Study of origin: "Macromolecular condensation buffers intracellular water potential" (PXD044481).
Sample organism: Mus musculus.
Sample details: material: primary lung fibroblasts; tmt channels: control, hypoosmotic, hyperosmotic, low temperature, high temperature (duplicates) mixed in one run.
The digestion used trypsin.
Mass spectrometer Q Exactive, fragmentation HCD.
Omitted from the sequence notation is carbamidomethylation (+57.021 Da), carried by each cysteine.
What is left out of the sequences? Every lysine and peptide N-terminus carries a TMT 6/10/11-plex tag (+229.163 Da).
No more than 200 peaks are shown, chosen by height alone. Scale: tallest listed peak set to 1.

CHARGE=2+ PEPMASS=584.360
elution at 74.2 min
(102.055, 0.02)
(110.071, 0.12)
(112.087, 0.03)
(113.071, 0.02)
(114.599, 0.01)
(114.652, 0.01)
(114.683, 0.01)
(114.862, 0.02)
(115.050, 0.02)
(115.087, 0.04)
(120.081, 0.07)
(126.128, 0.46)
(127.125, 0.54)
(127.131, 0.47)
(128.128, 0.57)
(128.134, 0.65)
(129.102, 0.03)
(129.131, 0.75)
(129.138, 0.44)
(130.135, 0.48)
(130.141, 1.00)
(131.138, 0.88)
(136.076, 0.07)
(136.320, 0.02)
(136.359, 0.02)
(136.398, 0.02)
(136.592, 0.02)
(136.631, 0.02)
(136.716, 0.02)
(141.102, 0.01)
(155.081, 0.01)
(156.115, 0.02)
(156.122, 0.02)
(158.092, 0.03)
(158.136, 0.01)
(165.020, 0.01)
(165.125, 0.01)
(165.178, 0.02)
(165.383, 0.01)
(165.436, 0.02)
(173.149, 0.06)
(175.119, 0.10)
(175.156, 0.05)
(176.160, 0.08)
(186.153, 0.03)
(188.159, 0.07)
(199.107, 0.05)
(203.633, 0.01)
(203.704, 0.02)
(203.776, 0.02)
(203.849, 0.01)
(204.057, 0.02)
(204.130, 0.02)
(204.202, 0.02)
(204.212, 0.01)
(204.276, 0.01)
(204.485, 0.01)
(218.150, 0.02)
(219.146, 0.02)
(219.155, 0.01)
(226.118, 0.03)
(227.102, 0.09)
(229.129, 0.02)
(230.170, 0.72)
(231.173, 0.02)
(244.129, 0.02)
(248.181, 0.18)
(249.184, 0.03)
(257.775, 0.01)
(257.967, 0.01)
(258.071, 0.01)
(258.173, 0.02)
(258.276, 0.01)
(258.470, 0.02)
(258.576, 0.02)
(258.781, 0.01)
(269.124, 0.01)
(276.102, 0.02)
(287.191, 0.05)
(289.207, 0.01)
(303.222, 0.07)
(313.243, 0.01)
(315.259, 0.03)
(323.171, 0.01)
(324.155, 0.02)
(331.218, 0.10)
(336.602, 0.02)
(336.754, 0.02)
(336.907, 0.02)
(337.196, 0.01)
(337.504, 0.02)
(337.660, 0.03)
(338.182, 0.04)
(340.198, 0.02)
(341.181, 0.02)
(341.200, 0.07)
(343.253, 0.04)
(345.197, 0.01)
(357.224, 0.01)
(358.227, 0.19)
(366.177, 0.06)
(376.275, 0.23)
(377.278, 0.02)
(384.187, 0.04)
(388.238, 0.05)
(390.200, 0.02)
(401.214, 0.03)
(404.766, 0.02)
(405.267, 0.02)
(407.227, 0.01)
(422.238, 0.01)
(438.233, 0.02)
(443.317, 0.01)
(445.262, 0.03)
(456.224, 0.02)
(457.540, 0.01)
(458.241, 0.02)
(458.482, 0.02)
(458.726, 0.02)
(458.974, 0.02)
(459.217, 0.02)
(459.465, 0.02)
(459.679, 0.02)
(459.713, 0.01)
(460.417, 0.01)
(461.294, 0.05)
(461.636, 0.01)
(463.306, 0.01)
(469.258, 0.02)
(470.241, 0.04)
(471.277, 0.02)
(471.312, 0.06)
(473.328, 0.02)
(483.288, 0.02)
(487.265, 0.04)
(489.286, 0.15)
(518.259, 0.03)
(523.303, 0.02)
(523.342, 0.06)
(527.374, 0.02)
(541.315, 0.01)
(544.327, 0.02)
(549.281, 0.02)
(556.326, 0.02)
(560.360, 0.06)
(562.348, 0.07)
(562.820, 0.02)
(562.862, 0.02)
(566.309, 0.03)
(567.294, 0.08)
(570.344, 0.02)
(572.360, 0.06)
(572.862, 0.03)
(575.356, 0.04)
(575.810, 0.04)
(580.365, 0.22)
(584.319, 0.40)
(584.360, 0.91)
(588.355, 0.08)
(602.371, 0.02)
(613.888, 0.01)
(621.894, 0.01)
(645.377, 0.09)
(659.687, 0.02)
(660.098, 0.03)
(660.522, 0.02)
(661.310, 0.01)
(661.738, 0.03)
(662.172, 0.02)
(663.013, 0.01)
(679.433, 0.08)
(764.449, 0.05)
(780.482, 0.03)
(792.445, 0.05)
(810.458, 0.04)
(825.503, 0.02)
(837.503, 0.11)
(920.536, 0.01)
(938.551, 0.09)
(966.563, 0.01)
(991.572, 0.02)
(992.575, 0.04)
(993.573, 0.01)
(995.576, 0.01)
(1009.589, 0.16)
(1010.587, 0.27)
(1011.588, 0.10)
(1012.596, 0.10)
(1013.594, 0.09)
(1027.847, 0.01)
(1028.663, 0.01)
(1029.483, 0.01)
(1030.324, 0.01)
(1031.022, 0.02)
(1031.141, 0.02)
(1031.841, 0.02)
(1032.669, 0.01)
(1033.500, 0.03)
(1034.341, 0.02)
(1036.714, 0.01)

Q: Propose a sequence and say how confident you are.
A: TGTVGFK
ID confidence: 0.99
Other possibilities: -

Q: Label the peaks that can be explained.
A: 376.275: y1, 523.342: y2, 580.365: y3, 679.433: y4, 780.482: y5, 837.503: y6, 331.218: b1, 388.238: b2, 489.286: b3, 588.355: b4, 645.377: b5, 792.445: b6, 471.277: b3-H2O, 570.344: b4-H2O, 303.222: a1, 461.294: a3, 560.360: a4, 764.449: a6, 575.356: precursor-H2O 2+, 584.360: precursor 2+, 120.081: F immonium, 230.170: cleaved tag, 126.128: tag reporter, 127.125: tag reporter, 127.131: tag reporter, 128.128: tag reporter, 128.134: tag reporter, 129.131: tag reporter, 129.138: tag reporter, 130.135: tag reporter, 130.141: tag reporter, 131.138: tag reporter, 231.173: cleaved tag 13C, 377.278: y1 13C